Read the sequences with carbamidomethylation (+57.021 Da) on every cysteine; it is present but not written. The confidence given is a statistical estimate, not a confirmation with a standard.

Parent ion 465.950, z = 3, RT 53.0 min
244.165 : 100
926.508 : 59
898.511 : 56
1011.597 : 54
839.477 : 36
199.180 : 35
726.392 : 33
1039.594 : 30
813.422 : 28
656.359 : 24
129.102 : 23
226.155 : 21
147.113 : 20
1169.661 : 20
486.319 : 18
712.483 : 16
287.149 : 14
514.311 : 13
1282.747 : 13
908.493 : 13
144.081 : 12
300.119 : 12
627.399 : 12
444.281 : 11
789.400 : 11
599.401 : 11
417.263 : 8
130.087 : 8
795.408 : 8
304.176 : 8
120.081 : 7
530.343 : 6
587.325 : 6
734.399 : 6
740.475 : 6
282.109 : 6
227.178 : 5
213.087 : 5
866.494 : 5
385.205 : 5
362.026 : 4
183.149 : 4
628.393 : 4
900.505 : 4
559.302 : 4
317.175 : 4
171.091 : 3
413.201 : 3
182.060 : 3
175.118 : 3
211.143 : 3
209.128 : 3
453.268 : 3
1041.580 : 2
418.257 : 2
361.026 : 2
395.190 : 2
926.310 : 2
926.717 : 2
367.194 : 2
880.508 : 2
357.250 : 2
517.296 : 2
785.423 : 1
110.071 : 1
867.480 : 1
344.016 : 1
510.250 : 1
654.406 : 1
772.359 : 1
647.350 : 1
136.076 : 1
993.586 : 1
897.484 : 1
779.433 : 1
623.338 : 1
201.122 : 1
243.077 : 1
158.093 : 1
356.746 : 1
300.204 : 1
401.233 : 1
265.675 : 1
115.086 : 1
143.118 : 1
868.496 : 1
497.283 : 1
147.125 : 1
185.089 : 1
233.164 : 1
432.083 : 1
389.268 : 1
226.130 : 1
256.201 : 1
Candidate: ILFRPIPDSLPK
ID confidence: 99%
Runners-up: none
PTMs: none; Molecular formula: C67H110N16O16; Monoisotopic mass: 1394.8286 Da; Bonds covered: 10 of 11; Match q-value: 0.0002; Protein match: Prohibitin (408412, A0A7M7GMA7); Position in protein: 93-104; Protein's organism: Apis mellifera; Order not fixed by the main ion series: F3-R4
Matched peaks:
mz,ion
120.081,immonium F
129.102,y1-18
130.087,y1-17
147.113,y1
199.180,a2
226.155,y2-18
227.178,b2
244.165,y2
265.675,b4^2
282.109,int(PDS-18)
300.119,int(PDS)
357.250,y3
413.201,int(IPDS)
444.281,y4
514.311,int(LFRP)
530.343,b4
559.302,y5
599.401,a5
623.338,int(PIPDSL)
627.399,b5
656.359,y6
712.483,a6
740.475,b6
866.494,y8
1011.597,a9
1039.594,b9
1169.661,y10
1282.747,y11

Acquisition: Taxon: Apis mellifera. Nurse bee antennae homogenized in liquid nitrogen, urea/thiourea/CHAPS lysis, trypsin digestion, high pH reversed-phase fractionation into 7 fractions; nano-LC-MS/MS on Q Exactive HF with EASY-nLC 1200; label-free quantification in PEAKS. The enzyme used for digestion was trypsin.